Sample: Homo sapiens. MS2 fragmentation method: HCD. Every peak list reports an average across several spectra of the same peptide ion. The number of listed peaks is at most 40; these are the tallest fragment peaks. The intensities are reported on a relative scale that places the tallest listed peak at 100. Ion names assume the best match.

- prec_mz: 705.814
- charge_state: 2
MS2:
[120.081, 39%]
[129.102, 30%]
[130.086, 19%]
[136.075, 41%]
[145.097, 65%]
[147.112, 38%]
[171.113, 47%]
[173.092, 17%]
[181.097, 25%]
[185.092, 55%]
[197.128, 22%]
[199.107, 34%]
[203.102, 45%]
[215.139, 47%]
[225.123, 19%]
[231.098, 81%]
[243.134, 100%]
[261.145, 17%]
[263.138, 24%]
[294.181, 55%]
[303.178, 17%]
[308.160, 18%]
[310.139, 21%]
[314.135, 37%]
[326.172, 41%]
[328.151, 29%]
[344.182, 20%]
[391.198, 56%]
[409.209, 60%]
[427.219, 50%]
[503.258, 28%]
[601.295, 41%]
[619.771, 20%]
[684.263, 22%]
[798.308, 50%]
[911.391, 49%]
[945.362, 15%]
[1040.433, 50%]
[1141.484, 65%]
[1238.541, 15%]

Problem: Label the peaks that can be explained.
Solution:
- internal EL, 243.13
- internal TE, 231.10
- y9, 1141.48
- a2, 145.10
- y3, 409.21
- y3-H2O, 391.20
- y2, 294.18
- y6, 798.31
- y8, 1040.43
- y7, 911.39
- internal PT-CO, 171.11
- internal EL-CO, 215.14
- internal TE-CO, 203.10
- internal TEL-H2O, 326.17
- imm(F), 120.08
- y1, 147.11
- internal PT, 199.11
- y1-H2O, 129.10
- internal PTE, 328.15
- internal PT-H2O, 181.10
- y5, 684.26
- internal PTE-H2O, 310.14
- internal TEL, 344.18
- y10²⁺, 619.77
- internal EL-H2O, 225.12
- y1-NH3, 130.09
- b2, 173.09
- y10, 1238.54

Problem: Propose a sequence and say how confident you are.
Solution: TAPTELNC[Carbamidomethyl]DDFK
Match confidence: high
Alternatives: none found

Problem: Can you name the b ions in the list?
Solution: b2.

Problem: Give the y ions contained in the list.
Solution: y1, y2, y3, y5, y6, y7, y8, y9 and y10.

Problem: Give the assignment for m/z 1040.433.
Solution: The peak at m/z 1040.433 belongs to y8, i.e. the last 8 residues (ELNCDDFK), charge 1+.